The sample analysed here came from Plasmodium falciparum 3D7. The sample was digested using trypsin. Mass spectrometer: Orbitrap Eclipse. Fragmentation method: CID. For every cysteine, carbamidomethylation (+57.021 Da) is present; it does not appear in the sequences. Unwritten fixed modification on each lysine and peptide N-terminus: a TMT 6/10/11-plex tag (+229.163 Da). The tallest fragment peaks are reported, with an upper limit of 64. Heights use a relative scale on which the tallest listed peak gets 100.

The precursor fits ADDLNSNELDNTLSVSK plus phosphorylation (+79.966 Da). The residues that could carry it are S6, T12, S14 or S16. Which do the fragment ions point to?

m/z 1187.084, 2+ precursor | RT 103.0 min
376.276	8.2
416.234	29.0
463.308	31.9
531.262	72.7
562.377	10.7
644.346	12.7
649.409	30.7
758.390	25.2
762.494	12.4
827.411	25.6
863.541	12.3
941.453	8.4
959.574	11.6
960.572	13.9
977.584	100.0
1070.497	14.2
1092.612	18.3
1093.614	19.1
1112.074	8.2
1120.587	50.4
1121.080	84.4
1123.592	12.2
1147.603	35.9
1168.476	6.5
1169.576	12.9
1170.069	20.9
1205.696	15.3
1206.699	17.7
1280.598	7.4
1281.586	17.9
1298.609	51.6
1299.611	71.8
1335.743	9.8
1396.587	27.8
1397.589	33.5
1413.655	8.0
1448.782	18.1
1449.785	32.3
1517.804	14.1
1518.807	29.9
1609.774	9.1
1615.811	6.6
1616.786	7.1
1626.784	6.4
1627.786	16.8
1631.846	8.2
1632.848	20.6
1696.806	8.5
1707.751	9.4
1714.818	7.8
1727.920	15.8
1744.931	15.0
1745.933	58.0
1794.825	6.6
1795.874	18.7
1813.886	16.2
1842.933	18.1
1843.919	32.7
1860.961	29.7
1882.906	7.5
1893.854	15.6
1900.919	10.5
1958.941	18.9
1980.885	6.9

Agreement with y_7 at 977.584, y_8 at 1092.612 and b_10 at 1396.587 is found for S6 but not for T12. For y_4 at 649.409, y_7 at 977.584 and b_10 at 1396.587, S6 gives a match and placement on S14 gives none. It is S6, and not S16, that fits y_2 at 463.308, y_4 at 649.409 and y_7 at 977.584. The modified site is S6, giving ADDLNS[+79.9663]NELDNTLSVSK.

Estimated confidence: 99%
Assigned peaks:
376.28 → y_1
416.23 → b_2
463.31 → y_2
531.26 → b_3
562.38 → y_3
644.35 → b_4
649.41 → y_4
758.39 → b_5
762.49 → y_5
827.41 → b_6-H3PO4
863.54 → y_6
941.45 → b_7-H3PO4
959.57 → y_7-H2O
960.57 → y_7-H2O isotope
977.58 → y_7
1070.50 → b_8-H3PO4
1092.61 → y_8
1093.61 → y_8 isotope
1168.48 → b_8
1205.70 → y_9
1206.70 → y_9 isotope
1298.61 → b_10-H3PO4
1299.61 → b_10-H3PO4 isotope
1396.59 → b_10
1397.59 → b_10 isotope
1448.78 → y_11
1517.80 → y_12-H3PO4
1626.78 → b_13-H3PO4
1631.85 → y_13-H3PO4
1744.93 → y_14-H3PO4